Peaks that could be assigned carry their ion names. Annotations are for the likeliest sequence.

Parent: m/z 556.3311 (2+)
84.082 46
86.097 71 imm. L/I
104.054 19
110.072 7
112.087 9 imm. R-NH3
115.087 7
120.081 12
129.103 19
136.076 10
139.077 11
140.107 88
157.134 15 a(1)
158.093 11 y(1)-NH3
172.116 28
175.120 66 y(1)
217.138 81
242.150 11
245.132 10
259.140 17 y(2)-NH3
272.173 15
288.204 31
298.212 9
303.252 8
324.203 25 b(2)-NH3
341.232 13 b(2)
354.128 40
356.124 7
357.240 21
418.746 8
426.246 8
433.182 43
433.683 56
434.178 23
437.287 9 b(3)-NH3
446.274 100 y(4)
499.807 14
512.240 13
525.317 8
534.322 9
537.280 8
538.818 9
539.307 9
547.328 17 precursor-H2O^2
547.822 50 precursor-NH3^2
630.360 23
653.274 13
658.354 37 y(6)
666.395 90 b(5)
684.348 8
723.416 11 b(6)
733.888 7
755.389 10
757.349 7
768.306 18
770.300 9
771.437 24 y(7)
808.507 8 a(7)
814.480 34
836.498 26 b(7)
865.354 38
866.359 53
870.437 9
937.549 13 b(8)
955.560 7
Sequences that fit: {"K(prop)RLPDGLTR": "85%", "something else": "15%"}
Formula: C48H86N16O14
Precursor mass error: -3.0 ppm
Cleavages seen: 6 of 8
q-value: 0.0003
Observed mass: 1110.648 Da
Order taken from the database: K1-R2, P4-D5

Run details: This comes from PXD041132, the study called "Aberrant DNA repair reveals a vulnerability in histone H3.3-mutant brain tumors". In terms of species, the sample is from Homo sapiens. The sample: strain: U2OS; material: cells (histone gel bands from total extract). The sample was digested using trypsin. The mass spectrometer used was Q Exactive HF, with HCD as the fragmentation method.